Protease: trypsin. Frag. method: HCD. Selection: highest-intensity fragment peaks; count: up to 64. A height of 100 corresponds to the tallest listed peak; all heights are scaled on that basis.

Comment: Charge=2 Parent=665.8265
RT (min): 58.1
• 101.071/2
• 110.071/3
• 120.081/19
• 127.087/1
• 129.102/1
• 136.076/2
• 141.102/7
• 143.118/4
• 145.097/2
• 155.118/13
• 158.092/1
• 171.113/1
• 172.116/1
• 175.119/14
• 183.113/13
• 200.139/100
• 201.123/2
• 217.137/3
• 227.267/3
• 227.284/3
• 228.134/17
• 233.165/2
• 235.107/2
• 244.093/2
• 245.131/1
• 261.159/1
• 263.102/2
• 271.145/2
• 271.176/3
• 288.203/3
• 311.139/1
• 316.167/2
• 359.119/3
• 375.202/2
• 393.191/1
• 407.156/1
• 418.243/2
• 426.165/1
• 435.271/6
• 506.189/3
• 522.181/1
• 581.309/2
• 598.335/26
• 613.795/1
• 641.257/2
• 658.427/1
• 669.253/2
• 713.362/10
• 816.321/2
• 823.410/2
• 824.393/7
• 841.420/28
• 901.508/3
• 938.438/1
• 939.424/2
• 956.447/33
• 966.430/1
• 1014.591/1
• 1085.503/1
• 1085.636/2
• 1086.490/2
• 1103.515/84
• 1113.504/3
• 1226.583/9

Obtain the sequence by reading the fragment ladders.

With a charge of 2+, the precursor at m/z 665.8265 amounts to 1329.638 Da as a neutral molecule.

y ladder (C-terminus first), start = water + proton (19.018):
y1 175.119: +156.101 = R
y2 288.203: +113.084 = L/I
y3 435.271: +147.068 = F
y4 598.335: +163.064 = Y
y5 713.362: +115.027 = D
y6 841.420: +128.058 = Q
y7 956.447: +115.027 = D
y8 1103.515: +147.068 = F
Taking the last y ion from MH+ leaves 227.13 = a mass that would fit A + R, or L/I + N, or Q + V

b ions: N-terminus first, starting mass one proton (1.007):
b2 228.134: +227.127 = a mass that would fit A + R, or L/I + N, or Q + V
b3 375.202: +147.068 = F

What the steps support is [gap 227.127]FDQDYFLR; they leave the rest open. Mass does not tell L from I, so L stands for either.

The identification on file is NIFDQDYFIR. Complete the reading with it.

NI accounts for the 227.127 gap (calc. 227.127).
Peptide mass: 1329.635 Da (calculated).

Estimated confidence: 99%
Annotation: a2 = 200.139, y8 = 1103.515, y7 = 956.447, y6 = 841.420, y4 = 598.335, imm F = 120.081, b2 = 228.134, y1 = 175.119, y5 = 713.362, y6-NH3 = 824.393, y3 = 435.271, y2-NH3 = 271.176, y2 = 288.203, int(FDQD) = 506.189, int(DQD) = 359.119, int(FD) = 263.102, int(DQ) = 244.093, y3-NH3 = 418.243, b3 = 375.202, int(IF-CO) = 233.165, imm Y = 136.076, y6-H2O = 823.410, int(FD-CO) = 235.107, imm Q = 101.071, y7-NH3 = 939.424, y8-NH3 = 1086.490, y4-NH3 = 581.309, int(QDY) = 407.156, y8-H2O = 1085.503, y7-H2O = 938.438, int(DQDY) = 522.181, int(DYF) = 426.165, y1-NH3 = 158.092, int(YF) = 311.139, int(IF) = 261.159
Likely interfering peptide: MIALGADTVLLGR, charge 2, m/z 665.38; its peaks: b2 = 245.131, b3 = 316.167, y6 = 658.427, y9 = 901.508, y10 = 1014.591, y11 = 1085.636